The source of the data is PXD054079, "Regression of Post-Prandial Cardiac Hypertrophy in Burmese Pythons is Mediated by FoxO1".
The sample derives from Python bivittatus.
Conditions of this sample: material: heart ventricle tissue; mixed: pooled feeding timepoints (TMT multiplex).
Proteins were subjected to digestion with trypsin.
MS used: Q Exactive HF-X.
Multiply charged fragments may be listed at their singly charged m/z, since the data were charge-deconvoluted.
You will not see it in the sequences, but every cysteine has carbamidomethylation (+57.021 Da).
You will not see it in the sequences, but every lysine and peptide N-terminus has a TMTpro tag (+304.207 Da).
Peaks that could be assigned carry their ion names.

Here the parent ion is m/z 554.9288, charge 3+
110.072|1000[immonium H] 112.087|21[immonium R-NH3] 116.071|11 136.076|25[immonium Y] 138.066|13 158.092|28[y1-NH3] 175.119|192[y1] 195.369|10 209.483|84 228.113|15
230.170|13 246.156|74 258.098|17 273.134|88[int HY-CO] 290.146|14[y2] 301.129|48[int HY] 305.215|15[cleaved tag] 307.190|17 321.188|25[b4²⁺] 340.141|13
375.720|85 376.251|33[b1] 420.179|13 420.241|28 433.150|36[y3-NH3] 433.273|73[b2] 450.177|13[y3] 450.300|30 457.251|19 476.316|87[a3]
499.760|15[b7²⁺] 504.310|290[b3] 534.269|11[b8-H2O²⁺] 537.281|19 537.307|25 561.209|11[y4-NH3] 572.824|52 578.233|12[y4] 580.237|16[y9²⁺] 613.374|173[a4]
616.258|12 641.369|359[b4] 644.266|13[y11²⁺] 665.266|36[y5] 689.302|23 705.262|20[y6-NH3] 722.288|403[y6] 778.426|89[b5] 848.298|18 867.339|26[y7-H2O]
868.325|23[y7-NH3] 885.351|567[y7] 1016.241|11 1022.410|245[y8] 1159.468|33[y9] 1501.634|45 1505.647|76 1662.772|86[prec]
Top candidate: AGAHHYGSQCDR
Posterior probability: 0.99
Mods: only the fixed ones
Theoretical neutral mass: 1661.7653 Da
Share of listed intensity explained: 85%
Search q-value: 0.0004
Species: Python bivittatus
Neutral mass: 1661.765 Da